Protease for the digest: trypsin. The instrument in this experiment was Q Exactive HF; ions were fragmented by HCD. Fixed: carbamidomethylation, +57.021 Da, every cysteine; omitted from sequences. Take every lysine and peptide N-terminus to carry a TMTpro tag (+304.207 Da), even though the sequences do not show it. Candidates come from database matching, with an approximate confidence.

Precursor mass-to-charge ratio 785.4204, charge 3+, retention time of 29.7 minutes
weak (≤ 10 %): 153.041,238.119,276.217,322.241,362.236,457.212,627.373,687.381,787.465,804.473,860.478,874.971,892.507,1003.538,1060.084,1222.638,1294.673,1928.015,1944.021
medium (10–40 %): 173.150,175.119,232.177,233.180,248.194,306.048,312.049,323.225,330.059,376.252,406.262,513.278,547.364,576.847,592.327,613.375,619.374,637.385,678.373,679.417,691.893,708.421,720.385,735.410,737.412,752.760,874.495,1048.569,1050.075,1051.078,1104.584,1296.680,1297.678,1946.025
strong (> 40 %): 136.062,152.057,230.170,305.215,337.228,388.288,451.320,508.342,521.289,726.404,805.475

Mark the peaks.
y1 (451.320), y2 (508.342), y3 (637.385), y4 (708.421), y5 (805.475), b1 (406.262), b2 (521.289), b3 (592.327), b4 (720.385), b5 2+ (576.847), b6 2+ (627.373), b7 2+ (691.893), y3-H2O (619.374), y5-H2O (787.465), y6-H3PO4 (874.495), y7-H3PO4 (1003.538), y8-H3PO4 (1104.584), b8-H3PO4 2+ (726.404), b11-H3PO4 2+ (874.971), p-H3PO4 3+ (752.760), tag ion (305.215)

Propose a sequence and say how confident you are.
TDAQKTES[Phospho]PAEGK (99%)

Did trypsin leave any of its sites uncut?
The sequence shows 1: after K5.

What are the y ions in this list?
y1, y2, y3, y4 and y5.